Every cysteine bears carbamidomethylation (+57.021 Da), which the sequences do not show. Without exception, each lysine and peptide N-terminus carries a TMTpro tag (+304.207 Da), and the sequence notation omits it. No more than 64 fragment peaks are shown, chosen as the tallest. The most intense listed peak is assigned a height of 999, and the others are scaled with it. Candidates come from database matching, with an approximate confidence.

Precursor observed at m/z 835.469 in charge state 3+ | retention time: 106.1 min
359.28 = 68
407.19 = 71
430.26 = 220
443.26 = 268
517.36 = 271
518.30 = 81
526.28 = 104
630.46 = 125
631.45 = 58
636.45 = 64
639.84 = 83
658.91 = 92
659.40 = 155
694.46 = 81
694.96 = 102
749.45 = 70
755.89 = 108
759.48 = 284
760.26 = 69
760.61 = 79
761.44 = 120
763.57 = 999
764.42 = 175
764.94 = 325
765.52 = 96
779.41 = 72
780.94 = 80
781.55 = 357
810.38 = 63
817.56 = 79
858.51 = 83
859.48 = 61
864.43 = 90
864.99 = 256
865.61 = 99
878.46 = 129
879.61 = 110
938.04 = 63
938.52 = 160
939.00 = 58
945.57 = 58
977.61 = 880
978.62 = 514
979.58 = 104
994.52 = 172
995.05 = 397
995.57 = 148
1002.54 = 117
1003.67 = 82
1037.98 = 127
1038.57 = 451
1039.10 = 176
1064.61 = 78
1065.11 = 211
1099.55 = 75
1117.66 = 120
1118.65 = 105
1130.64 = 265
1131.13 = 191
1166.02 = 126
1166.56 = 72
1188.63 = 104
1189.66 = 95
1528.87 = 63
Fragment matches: 359.28 y3 | 430.26 y4 | 517.36 y5 | 518.30 y5 13C | 630.46 y6 | 631.45 y6 13C | 636.45 b3 | 658.91 b9++ | 694.46 b10++ | 749.45 b4 | 755.89 y15-NH3++ or y15-H2O++ | 759.48 y7 | 858.51 y8 | 878.46 b5 or y17++ | 938.04 b15++ | 945.57 y9 | 977.61 b6 | 978.62 b6 13C | 995.05 b16++ | 1002.54 y10 | 1003.67 y10 13C | 1037.98 b17++ | 1064.61 b18-H2O++ | 1099.55 y11-H2O | 1117.66 y11 | 1118.65 y11 13C | 1166.02 b20++ | 1188.63 y12 | 1189.66 y12 13C
Interpretation: LFALEVPEIADGSVEISAIAR
Probability: 99%
Other candidates: none in contention
Elemental formula: C107[13C]7H187N25[15N]2O35
Share of listed intensity explained: 44%
Cleavages seen: 14 of 20
Protein match: Transcription termination/antitermination protein NusA (nusA, A0A291QH72)
Protein positions: 188-208
Neutral mass: 2503.385 Da

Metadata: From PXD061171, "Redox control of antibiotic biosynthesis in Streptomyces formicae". Species: Streptomyces formicae. Sample conditions: material: whole-cell biomass; medium: SFM agar; time: 5 days growth. Protein cleavage by trypsin. Tandem mass spectra were obtained on Orbitrap Eclipse by means of CID fragmentation. Fragments were measured at unit resolution, so match them within 0.5 m/z.